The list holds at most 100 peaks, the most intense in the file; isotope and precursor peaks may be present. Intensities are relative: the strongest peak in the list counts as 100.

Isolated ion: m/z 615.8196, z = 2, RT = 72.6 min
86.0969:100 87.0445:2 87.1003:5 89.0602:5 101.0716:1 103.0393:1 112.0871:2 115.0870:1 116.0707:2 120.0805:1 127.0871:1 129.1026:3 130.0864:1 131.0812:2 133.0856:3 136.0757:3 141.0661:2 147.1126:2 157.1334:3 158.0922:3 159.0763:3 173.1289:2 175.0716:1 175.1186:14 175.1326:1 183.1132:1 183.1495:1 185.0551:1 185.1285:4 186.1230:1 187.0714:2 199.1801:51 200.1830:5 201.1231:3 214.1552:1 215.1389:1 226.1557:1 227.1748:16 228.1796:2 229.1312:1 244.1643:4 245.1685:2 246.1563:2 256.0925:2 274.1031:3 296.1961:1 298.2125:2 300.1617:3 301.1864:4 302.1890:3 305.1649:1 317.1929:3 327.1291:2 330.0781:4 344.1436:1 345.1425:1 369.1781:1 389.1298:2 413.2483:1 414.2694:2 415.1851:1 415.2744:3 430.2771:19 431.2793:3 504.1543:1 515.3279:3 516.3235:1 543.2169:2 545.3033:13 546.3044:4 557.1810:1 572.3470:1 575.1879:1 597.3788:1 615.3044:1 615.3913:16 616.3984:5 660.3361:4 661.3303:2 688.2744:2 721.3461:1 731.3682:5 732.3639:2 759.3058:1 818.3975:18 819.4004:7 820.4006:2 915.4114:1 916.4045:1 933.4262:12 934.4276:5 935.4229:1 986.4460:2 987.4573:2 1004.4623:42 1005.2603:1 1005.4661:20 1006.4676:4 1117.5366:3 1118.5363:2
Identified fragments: 175.1186 y1 +R, 246.1563 y2 +A, 317.1929 y3 +A, 430.2771 y4 +L, 545.3033 y5 +D, 660.3361 y6 +D, 731.3682 y7 +A, 818.3975 y8 +S, 933.4262 y9 +D, 1004.4623 y10 +A, 227.1748 b2 +II, 298.2125 b3 +A, 158.0922 y1-NH3, 229.1312 y2-NH3, 413.2483 y4-NH3, 915.4114 y9-H2O, 986.4460 y10-H2O, 199.1801 a2, 131.0812 int SA-CO, 141.0661 int SA-H2O, 157.1334 int IA-CO, 159.0763 int SA, 185.1285 int IA, 187.0714 int AD, 256.0925 int ADS-H2O, 274.1031 int ADS, 344.1436 int DDL, 345.1425 int ADSA, 389.1298 int DSAD, 415.1851 int ADDL, 86.0969 L/I immonium, 112.0871 R-NH3 immonium, 87.1003 L/I immonium M+1, 200.1830 a2 M+1, 228.1796 b2 M+1, 431.2793 y4 M+1, 546.3044 y5 M+1, 819.4004 y8 M+1, 820.4006 y8 M+2, 934.4276 y9 M+1, 935.4229 y9 M+2, 987.4573 y10-H2O M+1, 1005.4661 y10 M+1, 1006.4676 y10 M+2
Putative peptide: IIADSADDLAAR
Certainty: 99%
Share of listed intensity explained: 77%
Bonds covered: 10 of 11
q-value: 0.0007
Source protein: Homoserine dehydrogenase (MSMEG_4957, A0R221)
Protein positions: 23-34
Taxon: Mycolicibacterium smegmatis
Observed mass: 1229.625 Da
Stretches of unproven order: none

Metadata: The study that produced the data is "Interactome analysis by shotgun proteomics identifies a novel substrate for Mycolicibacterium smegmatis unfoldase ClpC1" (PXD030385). The specimen is from Mycolicibacterium smegmatis MC2 155. Recorded for this sample: strain: MC2155; treatment: anti-FLAG co-immunoprecipitation. Protease used: trypsin. The instrument used was Q Exactive.